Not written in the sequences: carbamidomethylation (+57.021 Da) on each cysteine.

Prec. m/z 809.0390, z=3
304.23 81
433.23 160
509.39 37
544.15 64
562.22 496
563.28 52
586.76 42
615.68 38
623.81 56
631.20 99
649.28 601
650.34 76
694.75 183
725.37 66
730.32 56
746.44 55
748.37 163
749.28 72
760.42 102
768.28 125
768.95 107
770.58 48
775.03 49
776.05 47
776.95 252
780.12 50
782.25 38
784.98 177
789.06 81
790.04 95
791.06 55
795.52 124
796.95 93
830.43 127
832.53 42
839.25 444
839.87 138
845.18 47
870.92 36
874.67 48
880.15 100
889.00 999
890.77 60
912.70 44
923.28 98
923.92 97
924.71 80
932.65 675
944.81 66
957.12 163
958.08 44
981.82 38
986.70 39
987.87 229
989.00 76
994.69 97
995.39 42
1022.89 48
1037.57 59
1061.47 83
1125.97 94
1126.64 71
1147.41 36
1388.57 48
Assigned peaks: b18^2+ = 889.00; b19^2+ = 932.65; y5 = 649.28; y4 = 562.22; y16^2+ or b17^2+ = 839.25; b14^2+ = 694.75; y6 or b7 = 748.37; y3 = 433.23; b17-H2O^2+ or y16-H2O^2+ = 830.43; b15^2+ = 768.28; b18-H2O^2+ = 880.15; y5-H2O = 631.20; b19-H2O^2+ or b19-NH3^2+ = 923.92; b22^2+ = 1125.97; b21^2+ = 1061.47; y2 = 304.23; y9 = 1037.57; b12^2+ = 623.81; y4 isotope = 563.28; b14 = 1388.57
ID: S(+79.97)APTTPINQNAAAAFAAVSEEER (0.55); or SAPTT(+79.97)PINQNAAAAFAAVSEEER (0.25); or SAPT(+79.97)TPINQNAAAAFAAVSEEER (0.10)
Too few site-determining ions to place the modification firmly.
Precursor neutral mass: 2424.095 Da

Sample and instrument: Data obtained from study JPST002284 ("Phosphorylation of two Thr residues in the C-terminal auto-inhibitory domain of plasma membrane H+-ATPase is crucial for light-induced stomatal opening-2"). The sample was sourced from Arabidopsis thaliana. The protease used was trypsin. Mass spectrometer used: LTQ Orbitrap. Fragment m/z values are accurate only to about 0.5.